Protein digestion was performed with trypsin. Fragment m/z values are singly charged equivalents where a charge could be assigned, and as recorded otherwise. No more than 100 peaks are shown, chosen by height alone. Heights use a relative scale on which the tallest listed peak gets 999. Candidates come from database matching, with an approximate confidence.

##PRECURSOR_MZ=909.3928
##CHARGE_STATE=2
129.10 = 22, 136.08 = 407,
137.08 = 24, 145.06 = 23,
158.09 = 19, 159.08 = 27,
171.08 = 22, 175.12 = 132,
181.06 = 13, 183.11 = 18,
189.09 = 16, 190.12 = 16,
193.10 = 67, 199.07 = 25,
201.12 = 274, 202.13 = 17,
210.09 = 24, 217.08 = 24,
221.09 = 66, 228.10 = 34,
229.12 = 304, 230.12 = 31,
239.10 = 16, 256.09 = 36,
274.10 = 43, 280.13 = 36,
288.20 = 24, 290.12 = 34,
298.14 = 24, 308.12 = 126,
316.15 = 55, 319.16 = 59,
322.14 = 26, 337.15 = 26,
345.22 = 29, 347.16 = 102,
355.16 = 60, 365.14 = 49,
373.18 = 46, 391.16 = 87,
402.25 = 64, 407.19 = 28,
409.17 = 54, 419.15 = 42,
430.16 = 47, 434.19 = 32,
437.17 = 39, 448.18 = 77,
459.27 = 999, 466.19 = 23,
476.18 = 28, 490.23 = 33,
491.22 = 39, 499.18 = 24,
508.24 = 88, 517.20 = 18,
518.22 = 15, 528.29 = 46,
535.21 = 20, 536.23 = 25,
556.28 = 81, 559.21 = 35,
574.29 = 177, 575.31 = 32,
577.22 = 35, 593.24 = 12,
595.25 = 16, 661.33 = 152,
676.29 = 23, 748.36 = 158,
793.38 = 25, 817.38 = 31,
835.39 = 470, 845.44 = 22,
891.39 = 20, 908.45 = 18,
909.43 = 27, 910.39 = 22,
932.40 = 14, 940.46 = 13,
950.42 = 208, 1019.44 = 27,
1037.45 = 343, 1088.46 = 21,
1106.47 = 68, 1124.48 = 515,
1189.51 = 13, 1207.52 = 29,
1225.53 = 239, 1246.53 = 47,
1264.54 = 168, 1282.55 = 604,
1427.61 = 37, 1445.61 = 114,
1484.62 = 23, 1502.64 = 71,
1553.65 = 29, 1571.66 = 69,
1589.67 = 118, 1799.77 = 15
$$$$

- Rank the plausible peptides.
  VESGYGTSSDSSSN(+0.98)GGGLR 0.99

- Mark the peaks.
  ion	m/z
imm Y	136.08
imm Y iso1	137.08
int SG	145.06
y1-NH3	158.09
int GT	159.08
int TS-H2O	171.08
y1	175.12
int TS	189.09
int GY-CO	193.10
int ES-H2O	199.07
a2	201.12
a2 iso1	202.13
int ES	217.08
int GY	221.09
b2	229.12
b2 iso1	230.12
int ESG-H2O	256.09
int ESG	274.10
y2	288.20
b3-H2O	298.14
int SGY	308.12
b3	316.15
int YGT	322.14
y3	345.22
b4-H2O	355.16
int SGYG	365.14
y4	402.25
int YGTS	409.17
int ESGY	437.17
y5	459.27
a5	508.24
b5-H2O	518.22
b5	536.23
y6	574.29
y7	661.33
b7-H2O	676.29
y8	748.36
y9-H2O	817.38
y9	835.39
y10-H2O	932.40
y10	950.42
y11-H2O	1019.44
y11	1037.45
y12-H2O	1106.47
y12	1124.48
y13-H2O	1207.52
y13	1225.53
y14-H2O	1264.54
y14	1282.55
y15-H2O	1427.61
y15	1445.61
y16-H2O	1484.62
y16	1502.64
y17-H2O	1571.66
y17	1589.67

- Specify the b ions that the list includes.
  b2, b3 and b5.

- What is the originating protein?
  Ceramide transfer protein isoform X1 (LOC118266011, A0A9R0DQ01, Spodoptera frugiperda), residues 137 to 155 (shared; other genes: 2).